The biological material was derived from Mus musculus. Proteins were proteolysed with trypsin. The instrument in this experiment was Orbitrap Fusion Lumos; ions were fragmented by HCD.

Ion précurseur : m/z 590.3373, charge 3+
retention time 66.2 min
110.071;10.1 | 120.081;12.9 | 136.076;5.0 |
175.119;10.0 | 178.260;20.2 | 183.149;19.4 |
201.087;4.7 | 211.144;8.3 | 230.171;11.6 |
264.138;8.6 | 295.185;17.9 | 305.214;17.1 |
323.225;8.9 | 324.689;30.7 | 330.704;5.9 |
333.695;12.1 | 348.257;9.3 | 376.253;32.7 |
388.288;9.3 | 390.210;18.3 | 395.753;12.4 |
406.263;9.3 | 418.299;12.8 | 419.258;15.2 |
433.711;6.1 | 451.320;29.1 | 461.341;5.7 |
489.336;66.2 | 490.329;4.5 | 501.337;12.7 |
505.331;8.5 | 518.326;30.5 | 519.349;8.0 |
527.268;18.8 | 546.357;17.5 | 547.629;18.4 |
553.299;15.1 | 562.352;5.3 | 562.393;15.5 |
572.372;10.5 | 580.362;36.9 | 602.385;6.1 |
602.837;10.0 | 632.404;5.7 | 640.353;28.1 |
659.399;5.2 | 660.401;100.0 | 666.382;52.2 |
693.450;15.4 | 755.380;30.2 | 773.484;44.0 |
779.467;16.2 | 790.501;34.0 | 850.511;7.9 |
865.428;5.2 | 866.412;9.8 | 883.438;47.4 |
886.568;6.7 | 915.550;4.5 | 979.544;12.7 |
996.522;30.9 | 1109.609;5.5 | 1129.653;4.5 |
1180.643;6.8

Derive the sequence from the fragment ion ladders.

The 3+ precursor at m/z 590.3373 corresponds to a neutral mass of 1767.990 Da.

y series, read from the C-terminus, starting from water plus a proton (19.018):
y1 175.119: +156.101 = R
y3 390.210: +215.091 = maybe N + T, or Q + S; order not shown
y4 527.268: +137.058 = H
y5 640.353: +113.085 = L/I
y6 755.380: +115.027 = D
y7 883.438: +128.058 = Q
y8 996.522: +113.084 = L/I
y9 1109.609: +113.087 = L/I
y10 1180.643: +71.034 = A
Last y ion to MH+: 588.35 = maybe F + H, or Q + R, after taking off the terminal +304.21; order not shown

b ions in order from the N-terminus, measured from a proton (1.007):
b1 419.258: +418.251 = N with the terminal +304.21
b2 518.326: +99.068 = V
b4 660.401: +142.075 = a mass that would fit A + A
b5 773.484: +113.083 = L/I
b6 886.568: +113.084 = L/I
b8 1129.653: +243.085 = maybe D + Q, or E + N, or G + W; order not shown

The complement of y 1180.643 lies 71.04 from b 518.326: A

Sequence with mass gaps: [+304.2071]-NVAALLQDLH<215.091>R. Any L could be I.

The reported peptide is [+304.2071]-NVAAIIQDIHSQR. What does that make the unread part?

SQ weighs 215.091, for the gap of 215.091.
Peptide mass: 1767.992 Da (calculated).

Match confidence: 0.99
Fragment assignments: 110.071 Imm-H | 175.119 y1 | 264.138 y4²⁺ | 305.214 tag ion | 390.210 y3 | 419.258 b1 | 433.711 y7-NH3²⁺ | 490.329 a2 | 518.326 b2 | 527.268 y4 | 632.404 a4 | 640.353 y5 | 660.401 b4 | 755.380 y6 | 773.484 b5 | 865.428 y7-H2O | 866.412 y7-NH3 | 883.438 y7 | 886.568 b6 | 996.522 y8 | 1109.609 y9 | 1129.653 b8 | 1180.643 y10